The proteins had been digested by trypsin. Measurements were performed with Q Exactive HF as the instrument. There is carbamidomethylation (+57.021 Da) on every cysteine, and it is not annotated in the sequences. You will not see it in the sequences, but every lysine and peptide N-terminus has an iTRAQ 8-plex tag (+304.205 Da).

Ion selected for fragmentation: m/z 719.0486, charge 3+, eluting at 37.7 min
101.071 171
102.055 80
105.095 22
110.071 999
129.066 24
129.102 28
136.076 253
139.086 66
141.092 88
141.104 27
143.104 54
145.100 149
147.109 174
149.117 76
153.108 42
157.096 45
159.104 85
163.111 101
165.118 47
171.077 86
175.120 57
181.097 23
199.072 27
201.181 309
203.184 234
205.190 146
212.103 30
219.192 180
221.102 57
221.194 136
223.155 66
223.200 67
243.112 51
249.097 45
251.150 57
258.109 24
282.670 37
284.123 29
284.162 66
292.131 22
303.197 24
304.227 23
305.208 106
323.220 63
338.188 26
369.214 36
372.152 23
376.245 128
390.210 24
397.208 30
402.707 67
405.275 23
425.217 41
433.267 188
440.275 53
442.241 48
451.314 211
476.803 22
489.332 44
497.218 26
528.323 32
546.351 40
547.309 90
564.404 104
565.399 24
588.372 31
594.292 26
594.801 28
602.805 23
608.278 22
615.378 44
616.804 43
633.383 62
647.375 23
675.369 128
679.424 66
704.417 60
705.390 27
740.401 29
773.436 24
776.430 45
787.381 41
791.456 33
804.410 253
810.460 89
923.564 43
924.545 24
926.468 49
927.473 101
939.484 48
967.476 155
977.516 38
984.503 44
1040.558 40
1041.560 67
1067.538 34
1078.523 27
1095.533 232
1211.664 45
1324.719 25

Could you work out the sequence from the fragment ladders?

In neutral form, the 3+ precursor at m/z 719.0486 has a mass of 2154.124 Da.

The y series is read from the C-terminus and starts from water plus a proton (19.018):
y1 451.314: +432.296 = K(+304.21)
y2 564.404: +113.090 = L/I
y3 679.424: +115.020 = D
y4 810.460: +131.036 = M
y5 923.564: +113.104 = L/I
Taking the last y ion from MH+ leaves 1231.57 = a gap (residues unknown)

Start at 1.007 (a proton) and follow the b series from the N-terminus:
b1 433.267: +432.260 = Q with the terminal +304.21
b2 547.309: +114.042 = N
b3 675.369: +128.060 = Q
b4 804.410: +129.041 = E
b5 967.476: +163.066 = Y
b6 1095.533: +128.057 = Q

The complement of y 923.564 lies 137.04 from b 1095.533: H

The spectrum is assigned to QNQEYQHLMDIK, calculated mass 2154.135 Da. Telling L from I takes more than these masses.

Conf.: 0.99
Assignments: 101.071 [imm Q], 102.055 [imm E], 110.071 [imm H], 136.076 [imm Y], 305.208 [cleaved tag], 372.152 [internal-NQE], 405.275 [a(1)], 433.267 [b(1)], 451.314 [y(1)], 497.218 [internal-HLMD], 547.309 [b(2)], 564.404 [y(2)], 608.278 [b(7)-NH3^2], 616.804 [b(7)^2], 647.375 [a(3)], 675.369 [b(3)], 679.424 [y(3)], 787.381 [b(4)-NH3], 804.410 [b(4)], 810.460 [y(4)], 923.564 [y(5)], 939.484 [a(5)], 967.476 [b(5)], 1067.538 [a(6)], 1078.523 [b(6)-NH3], 1095.533 [b(6)]